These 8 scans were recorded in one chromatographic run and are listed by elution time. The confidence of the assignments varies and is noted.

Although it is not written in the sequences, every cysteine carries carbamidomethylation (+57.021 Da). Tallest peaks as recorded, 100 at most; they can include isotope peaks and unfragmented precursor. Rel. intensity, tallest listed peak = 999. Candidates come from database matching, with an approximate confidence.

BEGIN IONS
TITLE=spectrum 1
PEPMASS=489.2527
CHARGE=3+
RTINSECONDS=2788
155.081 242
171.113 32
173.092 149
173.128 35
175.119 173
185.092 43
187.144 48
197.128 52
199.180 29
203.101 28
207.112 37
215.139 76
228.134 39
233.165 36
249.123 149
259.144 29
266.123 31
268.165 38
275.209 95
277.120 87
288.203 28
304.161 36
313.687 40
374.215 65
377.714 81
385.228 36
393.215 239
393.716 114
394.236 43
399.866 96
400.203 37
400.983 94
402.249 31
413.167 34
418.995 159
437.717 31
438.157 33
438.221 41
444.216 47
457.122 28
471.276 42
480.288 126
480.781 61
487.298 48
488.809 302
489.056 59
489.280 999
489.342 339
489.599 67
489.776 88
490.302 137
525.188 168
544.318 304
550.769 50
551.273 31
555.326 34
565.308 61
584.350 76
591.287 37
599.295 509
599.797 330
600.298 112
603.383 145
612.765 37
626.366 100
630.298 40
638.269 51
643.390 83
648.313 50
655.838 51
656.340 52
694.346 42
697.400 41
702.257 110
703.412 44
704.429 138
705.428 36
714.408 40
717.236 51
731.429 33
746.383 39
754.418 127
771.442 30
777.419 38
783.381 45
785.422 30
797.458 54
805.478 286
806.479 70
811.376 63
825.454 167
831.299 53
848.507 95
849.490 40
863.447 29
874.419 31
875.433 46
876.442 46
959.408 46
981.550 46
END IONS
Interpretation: GPLPAEDPVREER isolated at M+1
Assignment confidence: firm, 99%
Intensity explained: 23%
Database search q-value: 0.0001
Residues the ladder does not order: G1-P2, A5-D7, P8-E11
Assigned peaks: 175.119 y1, 304.161 y2, 785.422 y6, 393.215 y6^2, 550.769 y9^2, 599.295 y10^2, 399.866 y10^3, 655.838 y11^2, 155.081 b2, 268.165 b3, 413.167 int(PAED), 393.716 y6^2 M+1, 400.203 y10^3 M+1, 551.273 y9^2 M+1, 599.797 y10^2 M+1, 600.298 y10^2 M+2, 656.340 y11^2 M+1

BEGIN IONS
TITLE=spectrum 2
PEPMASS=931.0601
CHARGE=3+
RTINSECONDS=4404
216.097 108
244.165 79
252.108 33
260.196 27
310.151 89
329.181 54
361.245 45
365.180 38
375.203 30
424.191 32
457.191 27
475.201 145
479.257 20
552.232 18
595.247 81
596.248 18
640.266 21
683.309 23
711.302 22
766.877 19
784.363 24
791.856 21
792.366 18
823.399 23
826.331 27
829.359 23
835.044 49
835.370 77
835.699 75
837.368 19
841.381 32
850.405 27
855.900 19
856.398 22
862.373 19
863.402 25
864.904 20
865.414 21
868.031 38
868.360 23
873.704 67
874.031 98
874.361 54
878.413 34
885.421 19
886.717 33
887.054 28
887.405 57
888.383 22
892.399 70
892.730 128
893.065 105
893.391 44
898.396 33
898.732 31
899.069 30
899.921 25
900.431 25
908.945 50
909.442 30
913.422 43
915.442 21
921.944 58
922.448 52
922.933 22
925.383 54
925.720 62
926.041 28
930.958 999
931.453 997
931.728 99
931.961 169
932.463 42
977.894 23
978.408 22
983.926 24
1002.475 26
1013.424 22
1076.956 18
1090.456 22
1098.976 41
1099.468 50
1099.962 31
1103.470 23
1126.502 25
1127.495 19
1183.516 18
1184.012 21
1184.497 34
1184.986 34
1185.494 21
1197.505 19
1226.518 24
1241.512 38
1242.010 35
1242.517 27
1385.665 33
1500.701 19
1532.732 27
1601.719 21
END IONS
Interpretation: TAHNSEADLEETFNEHELEPSS[Phospho]PK
Assignment confidence: good, 90%
Alternatives: TAHNSEADLEETFNEHELEPS[Phospho]SPK (speculative, 10%)
Same sequence; the site is what is uncertain.
Intensity explained: 22%
Residues the ladder does not order: T1-A2, S5-E6, L9-E10, T12-E15, H16-E17, L18-E19, P20-S22, P23-K24
Assigned peaks (best match): 244.165 y2, 595.247 y5, 837.368 y7, 1103.470 y9, 552.232 y9^2, 862.373 y14^2, 1184.497 y20^2, 1241.512 y21^2, 873.704 y22^3, 310.151 b3, 424.191 b4, 640.266 b6, 711.302 b7, 826.331 b8, 1197.505 b11, 977.894 b17^2, 1098.976 b19^2, 475.201 y8-17^2, 1090.456 b19-17^2, 683.309 a7, 898.396 p-98^3, 925.383 p-17^3, 596.248 y5 M+1, 874.031 y22^3 M+1, 874.361 y22^3 M+2, 898.732 p-98^3 M+1, 899.069 p-98^3 M+2, 925.720 p-17^3 M+1, 1242.010 y21^2 M+1, 1242.517 y21^2 M+2

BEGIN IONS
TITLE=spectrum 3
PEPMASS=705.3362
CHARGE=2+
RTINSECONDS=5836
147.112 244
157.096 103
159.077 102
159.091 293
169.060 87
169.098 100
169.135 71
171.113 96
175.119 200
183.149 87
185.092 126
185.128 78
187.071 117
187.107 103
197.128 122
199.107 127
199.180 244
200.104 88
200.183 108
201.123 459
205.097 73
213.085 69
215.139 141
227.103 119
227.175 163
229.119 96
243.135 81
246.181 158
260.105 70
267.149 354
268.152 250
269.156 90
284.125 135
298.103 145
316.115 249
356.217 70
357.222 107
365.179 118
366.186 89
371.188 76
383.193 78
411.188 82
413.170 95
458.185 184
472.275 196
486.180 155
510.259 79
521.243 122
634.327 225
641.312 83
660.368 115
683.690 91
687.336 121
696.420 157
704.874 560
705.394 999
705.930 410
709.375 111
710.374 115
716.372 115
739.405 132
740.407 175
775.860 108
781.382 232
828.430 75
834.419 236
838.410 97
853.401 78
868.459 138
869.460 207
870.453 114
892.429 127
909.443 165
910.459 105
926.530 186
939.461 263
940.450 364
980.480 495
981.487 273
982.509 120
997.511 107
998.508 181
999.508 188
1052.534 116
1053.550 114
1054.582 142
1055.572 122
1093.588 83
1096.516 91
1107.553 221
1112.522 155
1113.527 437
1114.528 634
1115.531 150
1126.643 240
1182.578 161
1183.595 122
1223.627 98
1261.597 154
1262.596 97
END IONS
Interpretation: EGEIAQFLCDVK isolated at M+1
Assignment confidence: good, 90%
Intensity explained: 17%
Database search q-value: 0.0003
Residues the ladder does not order: E1-G2, C9-D10
Assigned peaks: 147.112 y1, 246.181 y2, 521.243 y4, 634.327 y5, 781.382 y6, 909.443 y7, 980.480 y8, 1093.588 y9, 187.071 b2, 316.115 b3, 892.429 y7-17, 169.060 b2-18, 298.103 b3-18, 411.188 b4-18, 159.077 a2, 981.487 y8 M+1

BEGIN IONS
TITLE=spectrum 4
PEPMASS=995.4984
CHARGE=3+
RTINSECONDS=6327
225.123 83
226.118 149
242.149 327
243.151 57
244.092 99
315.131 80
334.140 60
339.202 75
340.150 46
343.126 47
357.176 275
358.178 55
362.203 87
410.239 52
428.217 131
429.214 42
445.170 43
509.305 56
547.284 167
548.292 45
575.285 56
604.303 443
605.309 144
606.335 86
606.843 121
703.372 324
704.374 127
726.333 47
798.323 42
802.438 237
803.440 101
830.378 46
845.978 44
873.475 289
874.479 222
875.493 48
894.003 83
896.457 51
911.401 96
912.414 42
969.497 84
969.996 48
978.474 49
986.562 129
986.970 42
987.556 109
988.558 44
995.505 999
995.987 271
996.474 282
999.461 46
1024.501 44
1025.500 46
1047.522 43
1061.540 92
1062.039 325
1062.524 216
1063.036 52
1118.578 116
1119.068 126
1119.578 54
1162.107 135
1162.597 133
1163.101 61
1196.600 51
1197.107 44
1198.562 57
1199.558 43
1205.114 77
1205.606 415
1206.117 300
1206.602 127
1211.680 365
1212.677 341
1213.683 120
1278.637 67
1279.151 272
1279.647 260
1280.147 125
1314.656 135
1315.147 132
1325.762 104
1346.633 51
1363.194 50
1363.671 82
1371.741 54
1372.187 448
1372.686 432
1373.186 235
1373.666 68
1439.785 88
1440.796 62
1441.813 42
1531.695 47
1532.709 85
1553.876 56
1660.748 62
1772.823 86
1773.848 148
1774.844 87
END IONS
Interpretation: LQDAFSSIGQ[Deamidated]SCHLDLPQIAVVGGQSAGK
Assignment confidence: tentative, 40%
Alternatives: LQDAFSSIGQSCHLDLPQIAVVGGQSAGK isolated at M+1 (speculative, 30%)
Deamidation and a 13C precursor both add about 1 Da.
Assigned peaks (best match): 362.203 y4, 547.284 y6, 604.303 y7, 703.372 y8, 802.438 y9, 873.475 y10, 986.562 y11, 1211.680 y13, 606.335 y13^2, 1439.785 y15, 1062.039 y21^2, 1118.578 y22^2, 1162.107 y23^2, 1205.606 y24^2, 1279.151 y25^2, 1314.656 y26^2, 1372.187 y27^2, 242.149 b2, 357.176 b3, 428.217 b4, 575.285 b5, 1660.748 b15, 1024.501 y20-18^2, 1196.600 y24-18^2, 1363.671 y27-17^2, 225.123 b2-17, 340.150 b3-17, 1047.522 b19-18^2, 1346.633 b26-18^2, 226.118 int(PQ), 244.092 int(QD), 315.131 int(QDA), 334.140 int(DAF), 339.202 int(LPQ), 410.239 int(PQIA), 509.305 int(PQIAV), 243.151 b2 M+1, 358.178 b3 M+1, 548.292 y6 M+1, 605.309 y7 M+1, 606.843 y13^2 M+1, 704.374 y8 M+1, 803.440 y9 M+1, 874.479 y10 M+1, 1197.107 y24-18^2 M+1, 1206.117 y24^2 M+1, 1212.677 y13 M+1, 1213.683 y13 M+2, 1279.647 y25^2 M+1, 1280.147 y25^2 M+2, 1315.147 y26^2 M+1, 1372.686 y27^2 M+1, 1373.186 y27^2 M+2, 1440.796 y15 M+1

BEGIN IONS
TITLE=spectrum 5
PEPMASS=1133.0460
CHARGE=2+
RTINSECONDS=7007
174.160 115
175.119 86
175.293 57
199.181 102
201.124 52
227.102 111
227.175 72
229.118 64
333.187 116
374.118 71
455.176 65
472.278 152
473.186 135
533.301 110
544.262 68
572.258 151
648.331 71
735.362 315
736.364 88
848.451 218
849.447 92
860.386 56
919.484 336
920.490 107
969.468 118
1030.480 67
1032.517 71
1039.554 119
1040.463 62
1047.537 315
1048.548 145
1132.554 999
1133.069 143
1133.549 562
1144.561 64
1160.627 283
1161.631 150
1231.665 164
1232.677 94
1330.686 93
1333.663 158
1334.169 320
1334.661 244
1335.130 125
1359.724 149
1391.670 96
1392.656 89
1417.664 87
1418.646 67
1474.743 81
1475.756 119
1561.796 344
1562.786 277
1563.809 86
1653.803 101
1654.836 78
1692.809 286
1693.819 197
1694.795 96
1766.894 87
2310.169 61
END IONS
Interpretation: VEEDVMSDQALQALSDSLGTR isolated at M+1
Assignment confidence: good, 90%
Intensity explained: 49%
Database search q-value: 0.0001
Residues the ladder does not order: V1-E2, E3-D4, S17-L18, G19-T20
Assigned peaks: 175.119 y1, 333.187 y3, 533.301 y5, 648.331 y6, 735.362 y7, 848.451 y8, 919.484 y9, 1047.537 y10, 1160.627 y11, 1231.665 y12, 1359.724 y13, 1474.743 y14, 1561.796 y15, 1692.809 y16, 229.118 b2, 473.186 b4, 572.258 b5, 455.176 b4-18, 201.124 a2, 544.262 a5, 374.118 int(EED), 736.364 y7 M+1, 920.490 y9 M+1, 1048.548 y10 M+1, 1161.631 y11 M+1, 1232.677 y12 M+1, 1475.756 y14 M+1, 1562.786 y15 M+1, 1693.819 y16 M+1

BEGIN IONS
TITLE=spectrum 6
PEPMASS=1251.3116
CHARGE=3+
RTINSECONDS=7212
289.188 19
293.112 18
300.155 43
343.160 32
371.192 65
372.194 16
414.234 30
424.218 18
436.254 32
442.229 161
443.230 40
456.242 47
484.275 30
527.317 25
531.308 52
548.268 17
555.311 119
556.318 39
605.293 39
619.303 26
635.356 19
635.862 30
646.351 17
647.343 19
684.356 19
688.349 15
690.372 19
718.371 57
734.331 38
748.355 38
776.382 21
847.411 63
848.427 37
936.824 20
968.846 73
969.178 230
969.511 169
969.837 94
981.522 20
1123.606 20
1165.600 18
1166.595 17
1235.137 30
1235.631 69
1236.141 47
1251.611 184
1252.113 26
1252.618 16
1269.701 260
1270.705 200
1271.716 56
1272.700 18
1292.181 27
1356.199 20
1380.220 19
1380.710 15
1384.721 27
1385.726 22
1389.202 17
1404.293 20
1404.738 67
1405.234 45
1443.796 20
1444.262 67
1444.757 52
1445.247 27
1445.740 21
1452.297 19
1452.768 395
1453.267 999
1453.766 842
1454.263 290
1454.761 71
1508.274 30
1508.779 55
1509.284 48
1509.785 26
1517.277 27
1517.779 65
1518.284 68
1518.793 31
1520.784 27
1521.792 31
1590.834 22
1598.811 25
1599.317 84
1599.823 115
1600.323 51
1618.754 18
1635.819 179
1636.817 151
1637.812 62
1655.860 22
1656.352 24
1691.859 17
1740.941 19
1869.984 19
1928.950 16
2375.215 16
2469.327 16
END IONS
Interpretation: AEVAAIYEPPQIGTQN[Deamidated]SLELLEDPKAEVVDEIAAK
Assignment confidence: speculative, 30%
Alternatives: AEVAAIYEPPQIGTQ[Deamidated]NSLELLEDPKAEVVDEIAAK (speculative, 15%); AEVAAIYEPPQ[Deamidated]IGTQNSLELLEDPKAEVVDEIAAK (speculative, 5%)
Same sequence; the site is what is uncertain.
Assigned peaks (best match): 289.188 y3, 531.308 y5, 646.351 y6, 1269.701 y12, 635.356 y12^2, 1384.721 y13, 1235.631 y23^2, 1292.181 y24^2, 1356.199 y25^2, 1404.738 y26^2, 1453.267 y27^2, 1517.779 y28^2, 1599.317 y29^2, 1655.860 y30^2, 300.155 b3, 371.192 b4, 442.229 b5, 555.311 b6, 718.371 b7, 847.411 b8, 414.234 y8-17^2, 684.356 y13-17^2, 1444.262 y27-18^2, 424.218 b5-18, 527.317 a6, 293.112 int(YE), 436.254 int(PPQI), 372.194 b4 M+1, 443.230 b5 M+1, 556.318 b6 M+1, 635.862 y12^2 M+1, 1236.141 y23^2 M+1, 1270.705 y12 M+1, 1271.716 y12 M+2, 1385.726 y13 M+1, 1405.234 y26^2 M+1, 1444.757 y27-18^2 M+1, 1445.247 y27-18^2 M+2, 1445.740 y27-18^2 M+3, 1453.766 y27^2 M+1, 1454.263 y27^2 M+2, 1454.761 y27^2 M+3, 1518.284 y28^2 M+1, 1518.793 y28^2 M+2, 1599.823 y29^2 M+1, 1600.323 y29^2 M+2, 1656.352 y30^2 M+1

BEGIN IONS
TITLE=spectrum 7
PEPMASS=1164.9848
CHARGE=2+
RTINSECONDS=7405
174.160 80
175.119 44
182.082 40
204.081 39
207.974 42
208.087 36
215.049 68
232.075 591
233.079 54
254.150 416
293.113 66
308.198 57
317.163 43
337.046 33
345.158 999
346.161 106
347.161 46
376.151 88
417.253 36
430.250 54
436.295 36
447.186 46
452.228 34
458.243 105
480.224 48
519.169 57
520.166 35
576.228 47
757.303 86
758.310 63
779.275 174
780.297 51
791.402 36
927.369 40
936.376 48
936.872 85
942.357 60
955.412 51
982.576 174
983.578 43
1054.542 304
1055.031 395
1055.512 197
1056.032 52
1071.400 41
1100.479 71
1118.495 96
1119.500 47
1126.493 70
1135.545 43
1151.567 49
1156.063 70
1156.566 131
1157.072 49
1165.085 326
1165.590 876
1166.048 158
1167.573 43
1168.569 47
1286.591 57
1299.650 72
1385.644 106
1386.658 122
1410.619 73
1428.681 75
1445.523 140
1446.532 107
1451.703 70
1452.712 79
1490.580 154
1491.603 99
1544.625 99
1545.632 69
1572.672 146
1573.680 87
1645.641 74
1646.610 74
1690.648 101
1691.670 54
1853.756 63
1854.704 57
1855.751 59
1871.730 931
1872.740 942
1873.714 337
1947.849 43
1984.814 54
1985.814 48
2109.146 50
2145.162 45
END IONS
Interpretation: ACLLPETVNMEEYPYDAEY + a sodium ion in place of a proton (+21.982 Da) (site open)
Assignment confidence: good, 90%
Assigned peaks: 182.082 y1, 519.169 y4, 779.275 y6, 942.357 y7, 1071.400 y8, 1445.523 y11, 1645.641 y13, 1871.730 y15, 1984.814 y16, 232.075 b2, 345.158 b3, 458.243 b4, 1947.849 b16, 293.113 y2-18, 1854.704 y15-17, 204.081 a2, 317.163 a3, 430.250 a4, 233.079 b2 M+1, 346.161 b3 M+1, 1446.532 y11 M+1, 1872.740 y15 M+1, 1985.814 y16 M+1

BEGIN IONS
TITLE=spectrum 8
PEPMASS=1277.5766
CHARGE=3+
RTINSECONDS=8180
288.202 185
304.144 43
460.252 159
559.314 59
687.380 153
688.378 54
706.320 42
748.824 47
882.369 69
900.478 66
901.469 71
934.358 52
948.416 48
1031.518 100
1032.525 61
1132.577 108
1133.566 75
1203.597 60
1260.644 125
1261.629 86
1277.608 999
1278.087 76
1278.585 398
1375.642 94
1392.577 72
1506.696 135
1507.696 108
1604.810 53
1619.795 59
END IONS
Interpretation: CEGTVGFGGSPDEVGETTLDAMIMDGATMNVGAVGDLR isolated at M+1
Assignment confidence: good, 90%
Intensity explained: 45%
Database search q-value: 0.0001
Residues the ladder does not order: C1-V14, G15-M22, N30-V31, G32-A33, G35-D36, L37-R38
Assigned peaks: 288.202 y2, 460.252 y4, 559.314 y5, 687.380 y7, 900.478 y9, 1031.518 y10, 1132.577 y11, 1203.597 y12, 1260.644 y13, 1375.642 y14, 1506.696 y15, 1619.795 y16, 1392.577 b14, 934.358 b10-18, 688.378 y7 M+1, 1032.525 y10 M+1, 1507.696 y15 M+1

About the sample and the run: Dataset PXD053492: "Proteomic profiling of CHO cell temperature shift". Sample organism: Cricetulus griseus. The study asks how lowering culture temperature changes the proteome of a monoclonal antibody-producing CHO-K1 cell line. Shake-flask cultures were grown at 37 °C, and after 48 h some flasks were shifted to 31 °C while the others stayed at 37 °C. Cells were sampled for label-free LC-MS/MS proteomics. Cells were lysed in RIPA buffer with sonication, then digested with trypsin by semi-automated SP3. Peptides were separated by nano C18 reversed-phase LC with a 150 min gradient and analysed by Orbitrap DDA (top 20 HCD) in positive mode. Sample conditions: strain: CHO-K1 (monoclonal antibody producing); material: cells; medium: SFM-II; treatment: temperature shift to 31 °C. The proteins underwent trypsin digestion. Instrument = Orbitrap Eclipse; fragmentation = HCD.